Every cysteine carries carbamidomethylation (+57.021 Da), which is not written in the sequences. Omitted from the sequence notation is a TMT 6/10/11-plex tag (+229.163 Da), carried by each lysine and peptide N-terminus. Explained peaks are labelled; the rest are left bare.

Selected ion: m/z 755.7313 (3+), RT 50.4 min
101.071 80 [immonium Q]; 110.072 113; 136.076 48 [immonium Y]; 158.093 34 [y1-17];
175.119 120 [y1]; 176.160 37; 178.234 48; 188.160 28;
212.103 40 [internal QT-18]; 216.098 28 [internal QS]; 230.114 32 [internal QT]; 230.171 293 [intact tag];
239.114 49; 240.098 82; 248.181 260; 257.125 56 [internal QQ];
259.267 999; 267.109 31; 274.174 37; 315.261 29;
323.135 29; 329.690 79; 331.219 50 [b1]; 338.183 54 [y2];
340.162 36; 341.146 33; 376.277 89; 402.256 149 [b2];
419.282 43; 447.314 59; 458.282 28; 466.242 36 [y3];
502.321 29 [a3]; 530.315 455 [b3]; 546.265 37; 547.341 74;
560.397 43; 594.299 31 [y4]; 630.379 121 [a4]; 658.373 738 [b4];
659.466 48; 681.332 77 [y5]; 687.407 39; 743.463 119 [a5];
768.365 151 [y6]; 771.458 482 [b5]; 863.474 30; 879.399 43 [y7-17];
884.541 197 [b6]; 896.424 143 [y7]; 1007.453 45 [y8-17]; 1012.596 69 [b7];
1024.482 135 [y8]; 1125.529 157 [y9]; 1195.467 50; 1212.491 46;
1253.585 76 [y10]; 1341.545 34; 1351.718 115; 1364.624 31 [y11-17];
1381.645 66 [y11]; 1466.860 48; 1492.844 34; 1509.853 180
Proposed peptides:
* TAQQLIQQTQQSSQQYR: confident
Calculated mass: 2264.1712 Da
Precursor mass error: +0.4 ppm
Bonds covered: 16 of 16
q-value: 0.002
Protein match: Uncharacterized protein YxeD (yxeD, P54943)
Taxon: Bacillus subtilis
Peptide ends: one end was not made by the enzyme
Order not fixed by the main ion series: none

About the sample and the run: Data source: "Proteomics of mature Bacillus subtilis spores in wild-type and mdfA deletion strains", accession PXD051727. The sample under study is from Bacillus subtilis PY79. Experimental condition: strain: PY79; material: mature spores; extract: high pH reversed-phase peptide fraction; fraction: 5. Digestion was done with trypsin. MS/MS acquired on Orbitrap Fusion.